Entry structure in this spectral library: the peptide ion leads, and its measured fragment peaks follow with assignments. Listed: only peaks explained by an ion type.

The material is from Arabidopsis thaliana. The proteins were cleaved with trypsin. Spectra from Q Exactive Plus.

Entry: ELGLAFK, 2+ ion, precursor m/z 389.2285
84.045	9	imm(E-H2O)
84.081	12	imm(K-NH3)
86.097	100	imm(L/I)
101.108	1	imm(K)
102.055	6	a1
120.081	14	imm(F)
129.102	19	y1-H2O
130.086	9	y1-NH3
143.118	18	int. LG-CO
147.113	32	y1
171.112	9	int. LG
191.118	5	int. AF-CO
215.139	26	a2
219.112	3	int. AF
225.123	14	b2-H2O
242.149	14	int. GLA
243.132	2	b2
276.170	3	y2-H2O
282.144	1	b3-H2O
294.181	28	y2
365.218	35	y3
395.228	4	b4-H2O
466.265	2	b5-H2O
478.301	4	y4
535.323	39	y5
648.404	2	y6
How sure: 99%